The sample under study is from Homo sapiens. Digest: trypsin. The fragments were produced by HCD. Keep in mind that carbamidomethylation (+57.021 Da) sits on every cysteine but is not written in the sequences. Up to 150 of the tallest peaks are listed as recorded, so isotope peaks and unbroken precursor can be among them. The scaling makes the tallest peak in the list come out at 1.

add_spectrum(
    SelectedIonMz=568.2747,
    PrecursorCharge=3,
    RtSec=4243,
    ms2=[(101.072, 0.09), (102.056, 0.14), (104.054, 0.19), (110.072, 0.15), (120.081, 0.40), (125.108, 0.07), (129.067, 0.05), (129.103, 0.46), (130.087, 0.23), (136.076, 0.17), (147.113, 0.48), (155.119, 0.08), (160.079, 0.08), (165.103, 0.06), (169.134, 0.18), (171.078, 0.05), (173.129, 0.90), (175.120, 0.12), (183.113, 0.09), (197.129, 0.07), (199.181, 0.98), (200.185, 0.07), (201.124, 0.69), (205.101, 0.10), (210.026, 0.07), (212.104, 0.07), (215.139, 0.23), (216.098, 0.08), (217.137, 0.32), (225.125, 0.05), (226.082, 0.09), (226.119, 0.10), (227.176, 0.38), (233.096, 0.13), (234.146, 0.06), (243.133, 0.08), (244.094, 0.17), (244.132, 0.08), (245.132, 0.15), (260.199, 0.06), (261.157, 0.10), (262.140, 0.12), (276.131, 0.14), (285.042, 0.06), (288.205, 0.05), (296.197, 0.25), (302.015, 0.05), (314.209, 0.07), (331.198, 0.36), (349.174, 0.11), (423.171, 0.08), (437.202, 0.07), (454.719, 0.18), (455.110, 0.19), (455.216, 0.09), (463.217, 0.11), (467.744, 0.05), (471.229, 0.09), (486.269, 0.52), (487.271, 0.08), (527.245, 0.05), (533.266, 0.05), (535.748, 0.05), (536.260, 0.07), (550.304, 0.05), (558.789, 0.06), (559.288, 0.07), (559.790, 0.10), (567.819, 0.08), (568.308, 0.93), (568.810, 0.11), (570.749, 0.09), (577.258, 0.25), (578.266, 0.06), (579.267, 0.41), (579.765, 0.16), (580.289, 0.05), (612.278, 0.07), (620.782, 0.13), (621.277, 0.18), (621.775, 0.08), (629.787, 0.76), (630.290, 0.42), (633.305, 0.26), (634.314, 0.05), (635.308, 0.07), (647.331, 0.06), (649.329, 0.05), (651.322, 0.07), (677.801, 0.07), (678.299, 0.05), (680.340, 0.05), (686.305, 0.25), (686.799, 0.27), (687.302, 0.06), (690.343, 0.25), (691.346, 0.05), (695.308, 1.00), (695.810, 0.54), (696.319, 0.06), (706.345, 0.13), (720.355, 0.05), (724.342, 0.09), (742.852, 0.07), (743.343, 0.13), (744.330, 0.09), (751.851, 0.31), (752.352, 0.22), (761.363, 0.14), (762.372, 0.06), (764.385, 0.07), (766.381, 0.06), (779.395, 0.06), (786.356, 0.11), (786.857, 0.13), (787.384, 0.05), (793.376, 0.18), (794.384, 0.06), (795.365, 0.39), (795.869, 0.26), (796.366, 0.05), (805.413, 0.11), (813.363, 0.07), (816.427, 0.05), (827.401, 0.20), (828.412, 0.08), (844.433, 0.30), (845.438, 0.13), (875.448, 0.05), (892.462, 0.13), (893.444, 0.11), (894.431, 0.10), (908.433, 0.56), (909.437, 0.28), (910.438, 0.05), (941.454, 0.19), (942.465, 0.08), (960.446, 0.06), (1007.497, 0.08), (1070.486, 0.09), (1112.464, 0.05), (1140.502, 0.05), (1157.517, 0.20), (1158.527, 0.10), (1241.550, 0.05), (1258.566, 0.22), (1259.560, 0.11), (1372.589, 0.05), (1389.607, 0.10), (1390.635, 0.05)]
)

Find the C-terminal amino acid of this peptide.
That is lysine (K).

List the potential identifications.
LSIMTSENHLNNSDK
ID confidence: 0.99

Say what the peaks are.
[(102.06, "imm E"), (104.05, "imm M"), (110.07, "imm H"), (129.10, "y1-H2O"), (130.09, "y1-NH3"), (147.11, "y1"), (173.13, "a2"), (183.11, "b2-H2O"), (201.12, "b2"), (205.10, "int. MT-CO"), (216.10, "int. EN-CO"), (217.14, "int. IM-CO"), (226.08, "int. EN-H2O"), (233.10, "int. MT"), (244.09, "int. EN"), (244.13, "y2-H2O"), (245.13, "int. IM"), (262.14, "y2"), (296.20, "b3-H2O"), (314.21, "b3"), (349.17, "y3"), (463.22, "y4"), (471.23, "y8++"), (535.75, "y9++"), (570.75, "y10-NH3++"), (577.26, "y5"), (578.27, "y5 isotope"), (579.27, "y10++"), (579.77, "y10++ isotope"), (620.78, "y11-H2O++"), (621.28, "y11-NH3++"), (621.78, "y11-NH3++ isotope"), (629.79, "y11++"), (630.29, "y11++ isotope"), (686.31, "y12-H2O++"), (686.80, "y12-NH3++"), (687.30, "y12-NH3++ isotope"), (690.34, "y6"), (691.35, "y6 isotope"), (695.31, "y12++"), (695.81, "y12++ isotope"), (742.85, "y13-H2O++"), (743.34, "y13-NH3++"), (751.85, "y13++"), (752.35, "y13++ isotope"), (786.36, "y14-H2O++"), (786.86, "y14-NH3++"), (795.37, "y14++"), (795.87, "y14++ isotope"), (796.37, "y14++ 2nd isotope"), (827.40, "y7"), (941.45, "y8"), (942.47, "y8 isotope"), (1070.49, "y9"), (1140.50, "y10-NH3"), (1157.52, "y10"), (1158.53, "y10 isotope"), (1241.55, "y11-NH3"), (1258.57, "y11"), (1259.56, "y11 isotope"), (1372.59, "y12-NH3"), (1389.61, "y12")]

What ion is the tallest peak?
For m/z 695.308, the assignment is y12++: the last 12 residues (MTSENHLNNSDK), charge 2+.

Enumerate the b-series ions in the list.
b2 and b3.